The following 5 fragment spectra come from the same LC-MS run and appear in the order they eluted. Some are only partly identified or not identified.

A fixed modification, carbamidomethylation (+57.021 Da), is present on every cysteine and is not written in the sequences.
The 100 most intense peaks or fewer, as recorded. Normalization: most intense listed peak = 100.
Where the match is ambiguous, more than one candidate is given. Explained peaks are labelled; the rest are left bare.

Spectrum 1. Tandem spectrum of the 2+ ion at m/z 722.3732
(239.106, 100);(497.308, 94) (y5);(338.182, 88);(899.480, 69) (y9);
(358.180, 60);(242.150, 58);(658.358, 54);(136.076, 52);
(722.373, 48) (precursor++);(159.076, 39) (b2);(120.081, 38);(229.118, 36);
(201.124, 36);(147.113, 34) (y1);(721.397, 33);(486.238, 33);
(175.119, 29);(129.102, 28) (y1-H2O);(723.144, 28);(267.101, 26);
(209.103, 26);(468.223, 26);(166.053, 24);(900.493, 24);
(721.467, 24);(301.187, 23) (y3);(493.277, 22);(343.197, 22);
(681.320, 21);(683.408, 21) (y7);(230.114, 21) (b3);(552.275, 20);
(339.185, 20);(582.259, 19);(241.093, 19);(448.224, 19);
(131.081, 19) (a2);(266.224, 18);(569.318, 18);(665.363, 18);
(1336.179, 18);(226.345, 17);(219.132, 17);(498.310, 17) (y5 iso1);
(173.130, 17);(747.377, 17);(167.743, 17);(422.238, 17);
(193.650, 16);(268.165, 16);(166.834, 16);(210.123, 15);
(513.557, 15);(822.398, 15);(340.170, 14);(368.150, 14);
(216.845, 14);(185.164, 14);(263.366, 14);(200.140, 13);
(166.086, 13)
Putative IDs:
* SAADSISESVPVGPK - 85%
* anything else - 15%
Cleavages seen: 7 of 14
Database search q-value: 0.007

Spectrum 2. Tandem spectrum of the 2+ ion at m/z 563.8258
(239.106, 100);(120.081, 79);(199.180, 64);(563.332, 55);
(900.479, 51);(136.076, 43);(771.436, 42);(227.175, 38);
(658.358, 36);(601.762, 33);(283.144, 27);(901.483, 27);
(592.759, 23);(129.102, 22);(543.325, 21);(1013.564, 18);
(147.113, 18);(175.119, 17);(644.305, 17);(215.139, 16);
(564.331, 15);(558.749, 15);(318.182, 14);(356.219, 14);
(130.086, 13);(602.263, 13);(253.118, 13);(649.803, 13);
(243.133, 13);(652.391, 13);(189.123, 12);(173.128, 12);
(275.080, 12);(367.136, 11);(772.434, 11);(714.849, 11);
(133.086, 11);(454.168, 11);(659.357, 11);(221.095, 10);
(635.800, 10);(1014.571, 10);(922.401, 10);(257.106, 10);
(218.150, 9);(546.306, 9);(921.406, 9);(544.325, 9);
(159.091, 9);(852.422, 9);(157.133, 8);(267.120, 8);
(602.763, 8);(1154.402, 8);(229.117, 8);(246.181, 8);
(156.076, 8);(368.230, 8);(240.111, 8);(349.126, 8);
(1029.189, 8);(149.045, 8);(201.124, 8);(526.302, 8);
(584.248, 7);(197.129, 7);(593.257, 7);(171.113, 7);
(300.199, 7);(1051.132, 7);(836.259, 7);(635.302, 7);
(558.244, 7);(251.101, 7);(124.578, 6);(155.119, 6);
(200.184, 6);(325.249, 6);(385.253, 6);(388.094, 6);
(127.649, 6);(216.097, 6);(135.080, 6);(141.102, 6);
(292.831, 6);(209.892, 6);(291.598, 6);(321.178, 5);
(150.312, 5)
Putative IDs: no peptide assigned

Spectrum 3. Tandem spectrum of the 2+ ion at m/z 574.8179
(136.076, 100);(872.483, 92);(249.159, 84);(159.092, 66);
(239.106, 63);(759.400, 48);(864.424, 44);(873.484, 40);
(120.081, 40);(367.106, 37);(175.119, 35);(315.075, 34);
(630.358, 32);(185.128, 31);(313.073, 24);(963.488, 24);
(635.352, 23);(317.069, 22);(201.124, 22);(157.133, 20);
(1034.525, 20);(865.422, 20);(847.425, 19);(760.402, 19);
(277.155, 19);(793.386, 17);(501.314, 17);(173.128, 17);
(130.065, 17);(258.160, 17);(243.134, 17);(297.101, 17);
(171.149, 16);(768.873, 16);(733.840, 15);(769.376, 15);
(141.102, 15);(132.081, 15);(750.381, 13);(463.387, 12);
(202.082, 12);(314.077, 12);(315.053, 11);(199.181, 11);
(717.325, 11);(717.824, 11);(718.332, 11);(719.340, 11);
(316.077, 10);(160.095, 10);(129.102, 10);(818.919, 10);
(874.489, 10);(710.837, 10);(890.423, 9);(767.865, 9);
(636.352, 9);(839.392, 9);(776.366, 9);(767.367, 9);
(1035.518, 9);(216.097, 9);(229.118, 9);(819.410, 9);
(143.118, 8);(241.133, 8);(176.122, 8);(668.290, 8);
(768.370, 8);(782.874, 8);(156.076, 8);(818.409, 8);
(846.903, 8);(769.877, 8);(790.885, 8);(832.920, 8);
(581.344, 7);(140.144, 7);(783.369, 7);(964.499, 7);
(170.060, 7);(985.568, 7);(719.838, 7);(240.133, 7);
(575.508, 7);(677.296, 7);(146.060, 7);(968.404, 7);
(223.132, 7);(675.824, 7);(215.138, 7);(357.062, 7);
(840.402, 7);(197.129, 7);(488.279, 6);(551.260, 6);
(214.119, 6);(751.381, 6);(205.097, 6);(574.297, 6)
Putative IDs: no confident match

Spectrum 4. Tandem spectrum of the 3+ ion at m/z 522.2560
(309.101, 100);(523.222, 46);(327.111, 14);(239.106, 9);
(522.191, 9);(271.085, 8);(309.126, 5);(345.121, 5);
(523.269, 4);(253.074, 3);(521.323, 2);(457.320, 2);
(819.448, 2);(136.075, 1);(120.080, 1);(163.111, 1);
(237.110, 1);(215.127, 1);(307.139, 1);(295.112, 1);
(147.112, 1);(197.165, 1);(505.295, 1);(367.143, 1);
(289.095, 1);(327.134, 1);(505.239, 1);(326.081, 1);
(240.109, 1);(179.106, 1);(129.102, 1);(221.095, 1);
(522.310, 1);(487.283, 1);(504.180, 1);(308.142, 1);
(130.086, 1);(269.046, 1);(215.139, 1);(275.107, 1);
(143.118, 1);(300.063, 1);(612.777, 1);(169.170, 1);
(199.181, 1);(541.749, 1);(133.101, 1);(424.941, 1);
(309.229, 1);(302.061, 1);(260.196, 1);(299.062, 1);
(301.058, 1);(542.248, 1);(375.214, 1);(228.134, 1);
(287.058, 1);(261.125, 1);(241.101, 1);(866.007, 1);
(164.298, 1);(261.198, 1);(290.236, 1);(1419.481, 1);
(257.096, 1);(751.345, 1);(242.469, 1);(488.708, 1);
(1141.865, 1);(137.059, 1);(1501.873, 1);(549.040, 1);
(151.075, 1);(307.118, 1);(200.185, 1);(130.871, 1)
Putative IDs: not identified

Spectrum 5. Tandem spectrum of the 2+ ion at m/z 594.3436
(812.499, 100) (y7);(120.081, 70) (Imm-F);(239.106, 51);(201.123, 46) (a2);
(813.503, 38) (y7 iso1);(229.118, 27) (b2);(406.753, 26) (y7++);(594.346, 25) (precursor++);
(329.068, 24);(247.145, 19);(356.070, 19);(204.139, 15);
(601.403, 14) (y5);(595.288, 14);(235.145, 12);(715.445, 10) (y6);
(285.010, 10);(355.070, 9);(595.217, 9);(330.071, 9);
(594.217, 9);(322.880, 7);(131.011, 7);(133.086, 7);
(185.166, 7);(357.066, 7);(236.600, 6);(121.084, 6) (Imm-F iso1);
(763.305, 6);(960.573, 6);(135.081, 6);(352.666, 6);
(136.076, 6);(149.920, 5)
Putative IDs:
* DLFPNLTVIR - 85%
* anything else - 15%
Cleavages seen: 4 of 9
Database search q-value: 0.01

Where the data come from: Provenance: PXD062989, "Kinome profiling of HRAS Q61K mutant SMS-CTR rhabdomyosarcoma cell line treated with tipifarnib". Organism(s): Homo sapiens. The sample: strain: SMS-CTR; material: rhabdomyosarcoma cell line; genotype: HRAS Q61K mutant; extract: multiplexed kinase inhibitor bead enrichment. For digestion, trypsin was used. Which instrument and fragmentation? Q Exactive HF and HCD.